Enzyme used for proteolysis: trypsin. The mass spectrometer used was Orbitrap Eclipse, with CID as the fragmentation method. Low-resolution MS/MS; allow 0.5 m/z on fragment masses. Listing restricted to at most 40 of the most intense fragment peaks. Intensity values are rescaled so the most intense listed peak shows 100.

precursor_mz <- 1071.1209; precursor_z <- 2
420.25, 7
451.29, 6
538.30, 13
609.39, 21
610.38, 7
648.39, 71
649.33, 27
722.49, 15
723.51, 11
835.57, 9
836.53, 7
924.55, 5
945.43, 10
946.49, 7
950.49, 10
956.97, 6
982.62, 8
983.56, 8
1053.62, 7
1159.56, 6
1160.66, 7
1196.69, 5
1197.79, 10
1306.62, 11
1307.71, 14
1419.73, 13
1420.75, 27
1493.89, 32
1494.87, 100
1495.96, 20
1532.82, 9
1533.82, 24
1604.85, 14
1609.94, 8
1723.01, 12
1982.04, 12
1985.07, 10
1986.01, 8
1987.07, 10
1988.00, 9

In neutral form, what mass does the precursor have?
2140.227 Da; that is (m/z − 1.00728) times 2.

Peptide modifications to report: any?
Affirmative: a TMTpro tag on the N-terminus and a TMTpro tag on K14.

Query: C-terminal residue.
Lysine, i.e. K.

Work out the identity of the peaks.
451.29 (y1+) | 538.30 (y2+) | 609.39 (y3+) | 722.49 (y4+) | 835.57 (y5+) | 982.62 (y6+) | 1196.69 (y8+) | 1493.89 (y11+) | 420.25 (b1+) | 648.39 (b3+) | 945.43 (b6+) | 1159.56 (b8+) | 1306.62 (b9+) | 1419.73 (b10+) | 1532.82 (b11+) | 1307.71 (y9-H2O+) | 610.38 (y3+ isotope) | 649.33 (b3+ isotope) | 946.49 (b6+ isotope)

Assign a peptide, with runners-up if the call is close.
1. [TMTpro]-DLDPAETLFIIASK[TMTpro] (near certain, 99%)

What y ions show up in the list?
y1, y2, y3, y4, y5, y6, y8 and y11.